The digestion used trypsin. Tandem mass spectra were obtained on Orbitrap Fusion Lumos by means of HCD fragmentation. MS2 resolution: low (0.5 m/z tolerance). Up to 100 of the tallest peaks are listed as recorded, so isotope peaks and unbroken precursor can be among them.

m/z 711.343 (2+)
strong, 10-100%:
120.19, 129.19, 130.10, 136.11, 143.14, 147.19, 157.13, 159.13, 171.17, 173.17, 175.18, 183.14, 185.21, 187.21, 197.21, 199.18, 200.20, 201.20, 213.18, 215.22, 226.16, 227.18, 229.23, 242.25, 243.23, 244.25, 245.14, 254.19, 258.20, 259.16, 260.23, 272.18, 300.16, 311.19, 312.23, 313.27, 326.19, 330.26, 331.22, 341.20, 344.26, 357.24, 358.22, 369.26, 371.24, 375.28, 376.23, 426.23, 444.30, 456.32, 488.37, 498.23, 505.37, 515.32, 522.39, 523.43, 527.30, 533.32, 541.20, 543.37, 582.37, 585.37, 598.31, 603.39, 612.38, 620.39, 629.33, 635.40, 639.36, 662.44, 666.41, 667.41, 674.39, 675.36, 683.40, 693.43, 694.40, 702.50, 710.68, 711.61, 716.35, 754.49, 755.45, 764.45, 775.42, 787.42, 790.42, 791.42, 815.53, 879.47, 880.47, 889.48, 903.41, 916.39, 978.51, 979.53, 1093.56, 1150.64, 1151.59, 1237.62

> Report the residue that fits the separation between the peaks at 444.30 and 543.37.
The distance between the peaks is 99.07, which fits the residue mass of valine (V), 99.07.

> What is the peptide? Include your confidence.
1. [Acetyl]-AASGDVDELFDIK	confident

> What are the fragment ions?
147.19	y1+
260.23	y2+
375.28	y3+
522.39	y4+
635.40	y5+
764.45	y6+
879.47	y7+
978.51	y8+
1093.56	y9+
1150.64	y10+
1237.62	y11+
185.21	b2+
272.18	b3+
444.30	b5+
543.37	b6+
787.42	b8+
129.19	y1-H2O+
242.25	y2-H2O+
243.23	y2-NH3+
357.24	y3-H2O+
358.22	y3-NH3+
254.19	b3-H2O+
311.19	b4-H2O+
426.23	b5-H2O+
157.13	a2+
244.25	a3+
702.50	p-H2O++
120.19	F immonium
880.47	y7+ isotope
979.53	y8+ isotope
1151.59	y10+ isotope